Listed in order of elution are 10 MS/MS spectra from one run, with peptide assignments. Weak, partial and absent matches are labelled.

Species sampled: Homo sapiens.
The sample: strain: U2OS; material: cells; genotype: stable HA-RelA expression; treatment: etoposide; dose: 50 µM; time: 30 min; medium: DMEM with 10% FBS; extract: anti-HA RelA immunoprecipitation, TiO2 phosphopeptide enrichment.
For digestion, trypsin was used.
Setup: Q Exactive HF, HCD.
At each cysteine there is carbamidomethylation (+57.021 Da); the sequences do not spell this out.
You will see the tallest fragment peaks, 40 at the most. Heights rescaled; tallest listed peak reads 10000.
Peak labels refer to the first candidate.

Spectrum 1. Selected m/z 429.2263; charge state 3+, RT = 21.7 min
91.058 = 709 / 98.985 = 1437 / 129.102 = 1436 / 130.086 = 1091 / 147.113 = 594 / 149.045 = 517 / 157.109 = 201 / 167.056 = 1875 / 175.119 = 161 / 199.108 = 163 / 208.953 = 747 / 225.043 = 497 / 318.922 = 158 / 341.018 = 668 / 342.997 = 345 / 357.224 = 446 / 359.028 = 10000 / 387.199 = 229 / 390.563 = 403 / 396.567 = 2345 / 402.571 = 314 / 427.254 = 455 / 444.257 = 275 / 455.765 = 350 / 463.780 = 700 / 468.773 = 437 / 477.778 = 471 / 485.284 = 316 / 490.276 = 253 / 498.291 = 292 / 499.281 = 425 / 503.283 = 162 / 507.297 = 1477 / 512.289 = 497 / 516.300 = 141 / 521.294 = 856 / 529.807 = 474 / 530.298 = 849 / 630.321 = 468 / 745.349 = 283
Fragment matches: y1 +K = 147.113 | b3 +RLS = 357.224 | b4 +S = 444.257 | y1-H2O = 129.102 | y1-NH3 = 130.086 | y10-H3PO4^2+ = 516.300 | b8-H3PO4^2+ = 427.254 | b9-H3PO4^2+ = 477.778 | b10-H3PO4^2+ = 521.294 | precursor-H3PO4^3+ = 396.567
Rank 1: RLSSLRAS[Phospho]TSK
Estimated confidence: fairly high, 85%
Other candidates: RLSS[Phospho]LRASTSK (very low, 5%)
Too few site-determining ions to place the modification firmly.
Molecular formula: C49H93N18O20P; Calculated mass: 1284.6551 Da; Mass error: +1.5 ppm; Bond coverage: 3 of 10

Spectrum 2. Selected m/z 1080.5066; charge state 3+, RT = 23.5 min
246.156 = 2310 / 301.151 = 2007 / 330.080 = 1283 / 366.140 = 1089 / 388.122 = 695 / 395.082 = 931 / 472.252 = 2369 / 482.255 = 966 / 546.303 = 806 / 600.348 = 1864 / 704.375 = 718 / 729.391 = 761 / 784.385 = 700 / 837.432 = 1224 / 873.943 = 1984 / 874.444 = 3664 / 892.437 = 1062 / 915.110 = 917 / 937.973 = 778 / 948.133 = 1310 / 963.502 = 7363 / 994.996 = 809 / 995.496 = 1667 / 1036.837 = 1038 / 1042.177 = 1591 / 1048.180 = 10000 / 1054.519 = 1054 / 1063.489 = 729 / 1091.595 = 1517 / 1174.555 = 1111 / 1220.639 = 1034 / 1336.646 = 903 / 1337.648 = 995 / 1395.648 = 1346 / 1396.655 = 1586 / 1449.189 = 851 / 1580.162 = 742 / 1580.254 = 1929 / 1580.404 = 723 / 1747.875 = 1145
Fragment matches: y2 +AR = 246.156 | y4 +PE = 472.252 | y5 +K = 600.348 | y6 +E = 729.391 | y8 +PH = 963.502 | y8^2+ = 482.255 | y9 +K = 1091.595 | y9^2+ = 546.303 | y10 +E = 1220.639 | y15^2+ = 873.943 | y17^2+ +GA = 937.973 | y18^2+ +N = 994.996 | b3 +SNV = 301.151 | b14-H3PO4 = 1395.648 | y15^2+ isotope = 874.444 | y18^2+ isotope = 995.496 | b14-H3PO4 isotope = 1396.655
Rank 1: SNVVS[Phospho]PTKNEDNGAPENSVEKPHEKPEAR
Estimated confidence: medium, 80%
Other candidates: SNVVSPT[Phospho]KNEDNGAPENSVEKPHEKPEAR (very low, 5%)
Too few site-determining ions to place the modification firmly.

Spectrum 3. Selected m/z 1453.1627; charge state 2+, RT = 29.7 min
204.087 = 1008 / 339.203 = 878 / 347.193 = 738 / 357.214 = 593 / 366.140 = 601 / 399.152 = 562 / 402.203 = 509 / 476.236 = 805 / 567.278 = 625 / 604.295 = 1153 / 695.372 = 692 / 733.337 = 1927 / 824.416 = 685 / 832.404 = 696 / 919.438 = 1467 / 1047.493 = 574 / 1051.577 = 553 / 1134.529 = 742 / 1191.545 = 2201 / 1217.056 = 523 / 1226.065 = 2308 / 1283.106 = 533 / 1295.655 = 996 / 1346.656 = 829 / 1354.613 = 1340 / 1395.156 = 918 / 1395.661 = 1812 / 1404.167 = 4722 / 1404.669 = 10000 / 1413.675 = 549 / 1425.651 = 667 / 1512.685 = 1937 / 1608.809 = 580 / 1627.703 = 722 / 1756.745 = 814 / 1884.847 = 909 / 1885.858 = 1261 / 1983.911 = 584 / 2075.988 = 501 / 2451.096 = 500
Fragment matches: y3 +AEK = 347.193 | y4 +E = 476.236 | y5 +Q = 604.295 | y6 +E = 733.337 | y7 +V = 832.404 | y8 +S = 919.438 | y9 +Q = 1047.493 | y10 +S = 1134.529 | y11 +G = 1191.545 | y12 +Y = 1354.613 | y13 +A = 1425.651 | y14 +S = 1512.685 | y15 +D = 1627.703 | y16 +E = 1756.745 | y17 +K = 1884.847 | y18 +V = 1983.911 | b3 +DKL = 357.214 | y23-H3PO4^2+ = 1226.065 | y25-H3PO4^2+ = 1346.656 | b3-H2O = 339.203 | b7-H3PO4 = 695.372 | b8-H3PO4 = 824.416 | b10-H3PO4 = 1051.577 | b12-H3PO4 = 1295.655 | precursor-H3PO4^2+ = 1404.167 | precursor-H3PO4^2+ isotope = 1404.669 | y17 isotope = 1885.858
Rank 1: DKLPS[Phospho]TAEVKEDSAYGSQSVEQEAEK
Estimated confidence: medium, 75%
Other candidates: DKLPST[Phospho]AEVKEDSAYGSQSVEQEAEK (very low, 20%)
Too few site-determining ions to place the modification firmly.

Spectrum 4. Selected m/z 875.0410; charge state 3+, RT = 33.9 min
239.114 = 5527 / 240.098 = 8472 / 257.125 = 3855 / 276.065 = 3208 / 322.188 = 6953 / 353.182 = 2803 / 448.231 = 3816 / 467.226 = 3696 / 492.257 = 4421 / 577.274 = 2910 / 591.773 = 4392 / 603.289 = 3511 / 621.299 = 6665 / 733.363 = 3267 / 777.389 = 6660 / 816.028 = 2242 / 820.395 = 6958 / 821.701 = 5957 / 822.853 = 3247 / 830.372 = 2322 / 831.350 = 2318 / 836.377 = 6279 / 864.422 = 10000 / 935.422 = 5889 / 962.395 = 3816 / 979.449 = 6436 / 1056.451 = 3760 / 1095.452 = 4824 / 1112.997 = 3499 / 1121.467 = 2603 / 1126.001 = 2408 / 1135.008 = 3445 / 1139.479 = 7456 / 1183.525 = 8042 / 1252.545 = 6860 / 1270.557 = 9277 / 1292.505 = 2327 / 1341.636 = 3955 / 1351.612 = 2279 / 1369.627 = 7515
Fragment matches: y2 +FR = 322.188 | y8 = 962.395 | b2 +QQ = 257.125 | b14^2+ = 831.350 | y4-H3PO4 = 492.257 | y5-H3PO4 = 621.299 | y7-H3PO4 = 777.389 | y8-H3PO4 = 864.422 | y9-H3PO4 = 979.449 | y10-H3PO4 = 1139.479 | y20-H3PO4^2+ = 1135.008 | b2-H2O = 239.114 | b2-NH3 = 240.098 | b3-NH3 = 353.182 | b4-H2O = 467.226 | b10-NH3 = 1183.525 | b10-H2O^2+ = 591.773 | b11-NH3 = 1270.557 | b12-NH3 = 1369.627 | b14-NH3^2+ = 822.853 | int. CD = 276.065
Rank 1: QQIDELRDSDSVCDSGVETS[Phospho]FR
Estimated confidence: medium, 80%
Other candidates: QQIDELRDSDSVCDSGVET[Phospho]SFR (very low, 10%)
Too few site-determining ions to place the modification firmly.

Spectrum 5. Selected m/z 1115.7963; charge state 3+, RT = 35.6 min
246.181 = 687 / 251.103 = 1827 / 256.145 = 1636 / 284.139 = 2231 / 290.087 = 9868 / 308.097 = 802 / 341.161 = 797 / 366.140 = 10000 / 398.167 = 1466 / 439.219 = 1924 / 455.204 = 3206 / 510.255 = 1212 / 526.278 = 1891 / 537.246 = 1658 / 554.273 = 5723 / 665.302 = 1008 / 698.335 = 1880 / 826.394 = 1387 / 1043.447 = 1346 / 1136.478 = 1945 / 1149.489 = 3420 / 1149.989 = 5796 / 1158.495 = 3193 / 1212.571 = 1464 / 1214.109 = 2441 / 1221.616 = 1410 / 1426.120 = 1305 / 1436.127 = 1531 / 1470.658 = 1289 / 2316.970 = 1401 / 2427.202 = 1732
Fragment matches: y3 +YEK = 439.219 | y4 +A = 510.255 | y6 +ST = 698.335 | y7 +Q = 826.394 | y10 +EEK = 1212.571 | y12 +EE = 1470.658 | b2 +SY = 251.103 | y6-NH3^2+ = 341.161 | y20-H3PO4^2+ = 1158.495
Rank 1: SYQPWGNVPDANYTS[Phospho]DEEEEKQSTAYEK
Estimated confidence: low, 50%
Other candidates: SYQPWGNVPDANYT[Phospho]SDEEEEKQSTAYEK (low, 40%)
Too few site-determining ions to place the modification firmly.

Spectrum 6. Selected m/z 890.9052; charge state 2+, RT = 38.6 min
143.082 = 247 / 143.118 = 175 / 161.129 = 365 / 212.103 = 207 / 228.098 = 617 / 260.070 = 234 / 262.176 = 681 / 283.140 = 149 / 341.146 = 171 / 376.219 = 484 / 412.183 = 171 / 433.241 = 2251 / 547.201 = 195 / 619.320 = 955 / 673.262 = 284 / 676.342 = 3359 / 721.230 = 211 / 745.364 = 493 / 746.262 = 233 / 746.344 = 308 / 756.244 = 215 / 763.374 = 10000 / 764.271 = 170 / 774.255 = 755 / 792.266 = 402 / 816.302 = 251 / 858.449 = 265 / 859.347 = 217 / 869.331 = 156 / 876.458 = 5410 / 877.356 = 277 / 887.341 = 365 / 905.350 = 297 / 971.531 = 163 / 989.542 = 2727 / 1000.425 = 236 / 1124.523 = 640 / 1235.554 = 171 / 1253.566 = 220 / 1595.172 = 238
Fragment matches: y6 = 676.342 | y7 +S = 763.374 | y8 +L = 876.458 | b6 = 905.350 | y7-H2O = 745.364 | y7-NH3 = 746.344 | y8-H2O = 858.449 | b6-H2O = 887.341 | b7-H2O = 1000.425
Rank 1: EKY[Phospho]EQFLSLEEGTK
Estimated confidence: low, 60%
Other candidates: other (low, 40%)

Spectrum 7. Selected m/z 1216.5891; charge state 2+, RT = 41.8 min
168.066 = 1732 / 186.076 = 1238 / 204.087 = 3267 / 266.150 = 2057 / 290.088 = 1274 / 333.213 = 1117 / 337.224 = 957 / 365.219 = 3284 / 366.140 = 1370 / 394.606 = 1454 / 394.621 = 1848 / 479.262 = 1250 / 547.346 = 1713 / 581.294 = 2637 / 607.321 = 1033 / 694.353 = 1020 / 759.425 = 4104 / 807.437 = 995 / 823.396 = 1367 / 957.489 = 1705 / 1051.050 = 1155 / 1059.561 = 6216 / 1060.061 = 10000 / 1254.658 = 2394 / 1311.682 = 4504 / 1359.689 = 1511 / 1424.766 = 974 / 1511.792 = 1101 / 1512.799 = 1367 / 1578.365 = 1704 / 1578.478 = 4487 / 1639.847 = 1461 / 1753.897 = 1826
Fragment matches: y3 +SVK = 333.213 | y5 +LT = 547.346 | y7 +PD = 759.425 | b6 = 581.294 | b9 +NGA = 823.396 | y9-H3PO4 = 957.489 | y12-H3PO4 = 1254.658 | y13-H3PO4 = 1311.682 | y14-H3PO4 = 1424.766 | y15-H3PO4 = 1511.792 | y17-H3PO4 = 1639.847 | y18-H3PO4 = 1753.897 | y22-H3PO4^2+ = 1059.561 | b15-H2O = 1359.689 | int. PPA = 266.150 | int. PPAV = 365.219 | int. PPAVN = 479.262 | y22-H3PO4^2+ isotope = 1060.061 | y15-H3PO4 isotope = 1512.799
Rank 1: TDPPAVNGASLGPSIS[Phospho]EPDLTSVK
Estimated confidence: medium, 80%
Other candidates: TDPPAVNGASLGPS[Phospho]ISEPDLTSVK (very low, 10%)
Too few site-determining ions to place the modification firmly.

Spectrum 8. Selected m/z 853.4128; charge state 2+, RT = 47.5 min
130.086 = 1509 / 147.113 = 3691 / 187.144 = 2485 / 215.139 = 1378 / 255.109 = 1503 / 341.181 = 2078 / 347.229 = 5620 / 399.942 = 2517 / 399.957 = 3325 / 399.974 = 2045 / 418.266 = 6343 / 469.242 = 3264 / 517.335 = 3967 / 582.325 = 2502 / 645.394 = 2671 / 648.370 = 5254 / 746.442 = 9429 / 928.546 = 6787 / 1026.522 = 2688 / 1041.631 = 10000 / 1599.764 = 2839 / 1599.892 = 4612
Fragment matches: y1 +K = 147.113 | y3 +SI = 347.229 | y4 +A = 418.266 | y5 +V = 517.335 | y6 +Q = 645.394 | y7 +T = 746.442 | y9 +S[Phospho]I = 1026.522 | b2 +LT = 215.139 | y1-NH3 = 130.086 | y9-H3PO4 = 928.546 | y10-H3PO4 = 1041.631 | b4-H3PO4 = 341.181 | b5-H3PO4 = 469.242 | b6-H3PO4 = 582.325 | a2 = 187.144
Rank 1: LTGS[Phospho]QLS[Phospho]ITQVASIK
Estimated confidence: fairly high, 95%
Other candidates: none
Molecular formula: C67H122N18O29P2; Calculated mass: 1704.8100 Da; Mass error: +0.6 ppm; Bond coverage: 8 of 14

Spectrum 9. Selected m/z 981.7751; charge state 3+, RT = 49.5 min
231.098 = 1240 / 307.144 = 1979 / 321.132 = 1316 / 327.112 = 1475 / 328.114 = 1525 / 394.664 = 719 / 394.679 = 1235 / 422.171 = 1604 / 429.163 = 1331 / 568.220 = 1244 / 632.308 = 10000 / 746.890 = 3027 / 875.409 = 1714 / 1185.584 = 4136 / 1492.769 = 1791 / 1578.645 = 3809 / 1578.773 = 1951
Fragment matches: y2 +CK = 307.144 | y3 +D = 422.171 | y5 +PL = 632.308 | y10 = 1185.584 | y13 +PPL = 1492.769 | y13^2+ = 746.890 | b2 +TE = 231.098 | b4-H2O = 429.163 | int. PDD = 328.114
Rank 1: TEESEPLPSCPGS[Phospho]PPLPDDLLPLDCK
Estimated confidence: very low, 25%
Other candidates: TEES[Phospho]EPLPSCPGSPPLPDDLLPLDCK (very low, 20%); TEESEPLPS[Phospho]CPGSPPLPDDLLPLDCK (very low, 10%); other (low, 45%)
Too few site-determining ions to place the modification firmly.

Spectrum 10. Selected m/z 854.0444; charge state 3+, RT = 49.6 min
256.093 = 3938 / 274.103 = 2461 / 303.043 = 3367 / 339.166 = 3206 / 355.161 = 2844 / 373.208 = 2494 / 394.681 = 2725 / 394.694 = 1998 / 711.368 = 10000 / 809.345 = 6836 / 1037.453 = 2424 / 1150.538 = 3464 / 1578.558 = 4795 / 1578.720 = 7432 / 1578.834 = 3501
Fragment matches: y3 +PEK = 373.208 | y7 = 809.345 | y9 +DI = 1037.453 | y10 +L = 1150.538 | b3 +DAS = 274.103 | y7-H3PO4 = 711.368 | b3-H2O = 256.093 | b4-H2O = 355.161
Rank 1: DASVFQDESNMSVLDIPSAT[Phospho]PEK
Estimated confidence: very low, 35%
Other candidates: DASVFQDESNMSVLDIPS[Phospho]ATPEK (very low, 25%); other (low, 40%)
Too few site-determining ions to place the modification firmly.